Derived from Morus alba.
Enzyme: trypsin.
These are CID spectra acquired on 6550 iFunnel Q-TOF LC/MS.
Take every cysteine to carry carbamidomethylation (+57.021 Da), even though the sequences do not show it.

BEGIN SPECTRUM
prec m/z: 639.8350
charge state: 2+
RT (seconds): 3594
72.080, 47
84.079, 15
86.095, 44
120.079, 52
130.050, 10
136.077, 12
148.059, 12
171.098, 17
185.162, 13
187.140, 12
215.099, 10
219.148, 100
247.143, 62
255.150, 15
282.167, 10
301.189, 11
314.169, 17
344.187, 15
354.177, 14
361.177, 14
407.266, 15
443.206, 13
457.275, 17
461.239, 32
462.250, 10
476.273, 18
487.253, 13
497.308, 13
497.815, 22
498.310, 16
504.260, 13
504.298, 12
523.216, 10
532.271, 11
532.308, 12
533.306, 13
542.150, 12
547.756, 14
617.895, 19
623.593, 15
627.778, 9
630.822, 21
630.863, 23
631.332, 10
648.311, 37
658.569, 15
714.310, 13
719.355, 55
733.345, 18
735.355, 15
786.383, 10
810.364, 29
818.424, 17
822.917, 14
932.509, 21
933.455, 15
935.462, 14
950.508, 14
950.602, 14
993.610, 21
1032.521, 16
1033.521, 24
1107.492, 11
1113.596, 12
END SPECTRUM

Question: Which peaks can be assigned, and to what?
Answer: 148.059 (y1); 504.260 (y4); 648.311 (y6); 719.355 (y7); 818.424 (y8); 933.455 (y9); 1032.521 (y10); 247.143 (b2); 461.239 (b4); 130.050 (y1-H2O); 1113.596 (b11-H2O); 219.148 (a2); 630.822 (precursor-H2O^2); 314.169 (int(VVD)); 72.080 (imm(V)); 86.095 (imm(L/I)); 120.079 (imm(F))

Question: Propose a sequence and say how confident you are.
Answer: FVVDVAGSKLDE (99%)

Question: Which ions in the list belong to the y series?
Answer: y1, y4, y6, y7, y8, y9 and y10.